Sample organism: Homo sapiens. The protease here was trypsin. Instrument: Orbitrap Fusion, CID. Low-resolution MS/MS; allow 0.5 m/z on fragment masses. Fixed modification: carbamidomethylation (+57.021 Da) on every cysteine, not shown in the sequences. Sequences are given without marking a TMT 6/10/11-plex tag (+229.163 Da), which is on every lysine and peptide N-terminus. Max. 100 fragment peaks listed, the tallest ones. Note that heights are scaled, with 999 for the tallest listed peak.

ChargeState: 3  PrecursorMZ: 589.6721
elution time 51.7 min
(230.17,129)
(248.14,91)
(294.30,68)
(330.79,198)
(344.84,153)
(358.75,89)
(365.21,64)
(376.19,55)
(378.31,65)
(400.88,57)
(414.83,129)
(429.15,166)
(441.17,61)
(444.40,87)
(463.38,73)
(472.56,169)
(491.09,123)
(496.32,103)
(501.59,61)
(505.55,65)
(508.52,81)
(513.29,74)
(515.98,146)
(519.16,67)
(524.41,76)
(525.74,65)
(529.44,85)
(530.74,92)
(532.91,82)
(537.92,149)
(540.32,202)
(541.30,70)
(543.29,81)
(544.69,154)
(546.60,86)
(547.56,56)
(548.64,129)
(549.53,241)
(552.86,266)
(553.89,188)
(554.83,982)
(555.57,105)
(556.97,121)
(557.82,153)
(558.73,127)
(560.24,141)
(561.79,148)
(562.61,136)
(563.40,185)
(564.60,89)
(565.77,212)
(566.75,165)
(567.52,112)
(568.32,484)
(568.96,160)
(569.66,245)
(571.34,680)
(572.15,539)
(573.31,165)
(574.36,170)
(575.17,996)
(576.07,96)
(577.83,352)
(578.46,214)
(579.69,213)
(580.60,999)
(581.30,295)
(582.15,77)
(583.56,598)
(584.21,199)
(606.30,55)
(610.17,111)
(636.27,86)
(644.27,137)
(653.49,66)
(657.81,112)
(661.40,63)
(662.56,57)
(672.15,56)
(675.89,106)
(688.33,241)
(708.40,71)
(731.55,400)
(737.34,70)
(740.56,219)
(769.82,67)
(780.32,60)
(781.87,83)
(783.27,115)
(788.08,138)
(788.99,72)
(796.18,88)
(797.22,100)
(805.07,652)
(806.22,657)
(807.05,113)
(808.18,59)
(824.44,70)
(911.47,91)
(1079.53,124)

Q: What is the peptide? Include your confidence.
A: KTPASSTSSSSIR (0.99)

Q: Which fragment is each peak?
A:
  583.56 prec-18^3+
  731.55 b(11)-18^2+
  740.56 b(11)^2+
  540.32 y(11)^2+
  472.56 b(5)^2+
  344.84 b(2)^2+
  515.98 b(6)^2+
  1079.53 y(11)
  610.17 b(8)^2+
  797.22 b(12)^2+
  911.47 y(9)
  636.27 y(6)
  737.34 y(7)
  824.44 y(8)
  294.30 b(1)^2+
  653.49 b(9)^2+